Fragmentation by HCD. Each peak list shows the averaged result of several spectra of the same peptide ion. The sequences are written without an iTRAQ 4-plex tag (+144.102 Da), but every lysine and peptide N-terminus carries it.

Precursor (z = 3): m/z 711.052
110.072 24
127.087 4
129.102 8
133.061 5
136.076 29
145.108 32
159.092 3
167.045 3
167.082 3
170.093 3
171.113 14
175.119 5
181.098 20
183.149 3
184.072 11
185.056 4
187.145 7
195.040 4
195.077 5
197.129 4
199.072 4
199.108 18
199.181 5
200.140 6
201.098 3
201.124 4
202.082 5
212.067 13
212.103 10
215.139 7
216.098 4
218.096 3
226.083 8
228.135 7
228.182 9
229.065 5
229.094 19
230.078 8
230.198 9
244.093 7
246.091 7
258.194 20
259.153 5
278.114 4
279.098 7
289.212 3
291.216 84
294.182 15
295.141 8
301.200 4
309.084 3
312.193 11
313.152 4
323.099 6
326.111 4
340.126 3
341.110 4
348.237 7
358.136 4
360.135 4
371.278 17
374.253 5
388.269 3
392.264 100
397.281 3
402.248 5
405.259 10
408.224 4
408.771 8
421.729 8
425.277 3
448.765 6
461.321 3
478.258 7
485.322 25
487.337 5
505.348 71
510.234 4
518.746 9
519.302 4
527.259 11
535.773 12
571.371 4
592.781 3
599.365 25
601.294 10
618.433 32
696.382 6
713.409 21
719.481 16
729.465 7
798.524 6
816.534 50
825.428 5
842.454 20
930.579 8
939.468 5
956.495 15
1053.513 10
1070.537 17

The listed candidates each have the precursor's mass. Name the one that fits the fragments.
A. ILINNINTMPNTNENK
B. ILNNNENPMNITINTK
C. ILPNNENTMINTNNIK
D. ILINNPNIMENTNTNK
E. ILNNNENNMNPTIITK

E fits best.

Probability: 99%
Explained peaks:
291.216 → y1
392.264 → y2
505.348 → y3
618.433 → y4
719.481 → y5
816.534 → y6
408.771 → y6^2
930.579 → y7
258.194 → b1
371.278 → b2
485.322 → b3
599.365 → b4
713.409 → b5
842.454 → b6
956.495 → b7
1070.537 → b8
374.253 → y2-H2O
487.337 → y3-H2O
798.524 → y6-H2O
696.382 → b5-NH3
825.428 → b6-NH3
939.468 → b7-NH3
1053.513 → b8-NH3
230.198 → a1
571.371 → a4
171.113 → internal PT-CO
181.098 → internal PT-H2O
187.145 → internal TI-CO
197.129 → internal TI-H2O
199.108 → internal PT
200.140 → internal LN-CO
201.098 → internal NN-CO
212.103 → internal NP
215.139 → internal TI
216.098 → internal NE-CO
218.096 → internal NM-CO
226.083 → internal NE-H2O
228.135 → internal LN
229.094 → internal NN
244.093 → internal NE
246.091 → internal NM
294.182 → internal PTI-H2O
295.141 → internal NPT-H2O
312.193 → internal PTI
313.152 → internal NPT
340.126 → internal NNE-H2O
358.136 → internal NNE
360.135 → internal NNM
425.277 → internal PTII
145.108 → tag ion